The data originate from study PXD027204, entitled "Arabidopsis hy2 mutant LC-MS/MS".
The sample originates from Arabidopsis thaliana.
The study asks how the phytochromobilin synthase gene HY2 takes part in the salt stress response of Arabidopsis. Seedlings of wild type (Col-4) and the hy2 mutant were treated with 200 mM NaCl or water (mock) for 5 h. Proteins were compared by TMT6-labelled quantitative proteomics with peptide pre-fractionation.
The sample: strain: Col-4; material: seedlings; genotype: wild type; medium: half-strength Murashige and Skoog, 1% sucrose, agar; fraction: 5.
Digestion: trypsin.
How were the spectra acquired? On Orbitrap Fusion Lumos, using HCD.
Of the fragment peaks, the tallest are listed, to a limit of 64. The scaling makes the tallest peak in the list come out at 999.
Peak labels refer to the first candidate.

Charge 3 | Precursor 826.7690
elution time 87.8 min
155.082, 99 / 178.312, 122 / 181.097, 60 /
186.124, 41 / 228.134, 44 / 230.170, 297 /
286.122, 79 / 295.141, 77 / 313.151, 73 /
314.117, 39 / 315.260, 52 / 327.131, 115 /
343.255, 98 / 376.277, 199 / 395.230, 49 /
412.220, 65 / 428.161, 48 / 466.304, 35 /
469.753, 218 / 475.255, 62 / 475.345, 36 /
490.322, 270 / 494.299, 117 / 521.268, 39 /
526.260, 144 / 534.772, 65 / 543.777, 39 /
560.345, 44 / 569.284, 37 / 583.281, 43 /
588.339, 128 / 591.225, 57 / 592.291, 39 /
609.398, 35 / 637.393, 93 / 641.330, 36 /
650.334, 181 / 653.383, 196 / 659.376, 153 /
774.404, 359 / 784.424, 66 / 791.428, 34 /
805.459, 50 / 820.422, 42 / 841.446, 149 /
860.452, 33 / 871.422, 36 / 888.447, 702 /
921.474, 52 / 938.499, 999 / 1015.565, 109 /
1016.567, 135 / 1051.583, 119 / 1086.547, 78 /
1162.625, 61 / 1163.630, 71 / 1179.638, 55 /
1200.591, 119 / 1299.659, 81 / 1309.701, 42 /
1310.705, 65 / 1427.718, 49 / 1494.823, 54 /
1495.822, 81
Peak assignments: 155.08 = internal PG, 228.13 = internal NI, 230.17 = tag ion, 286.12 = internal PGM, 295.14 = internal NPT-H2O, 313.15 = internal NPT, 327.13 = internal DNP, 376.28 = y1, 412.22 = internal PTNV, 469.75 = y6^2, 475.26 = b2, 490.32 = y2, 560.35 = a3, 588.34 = b3, 653.38 = y3, 659.38 = b4, 774.40 = b5, 784.42 = y4, 841.45 = y5, 860.45 = a6, 871.42 = b6-NH3, 888.45 = b6, 921.47 = y6-NH3, 938.50 = y6, 1051.58 = y7, 1086.55 = b8, 1162.63 = y8-NH3, 1163.63 = y8-NH3+i, 1179.64 = y8, 1200.59 = b9, 1299.66 = b10, 1427.72 = b11
Possible sequences:
1) (+229.16)-MNIADNPTNVQLPGMYNK(+229.16) (confident)
Theoretical neutral mass: 2477.2812 Da
Share of listed intensity explained: 71%
Backbone bonds with an ion: 15 of 17
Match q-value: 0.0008
Precursor neutral mass: 2477.285 Da
Termini: one end was not made by the enzyme
Order taken from the database: M1-N2, P7-T8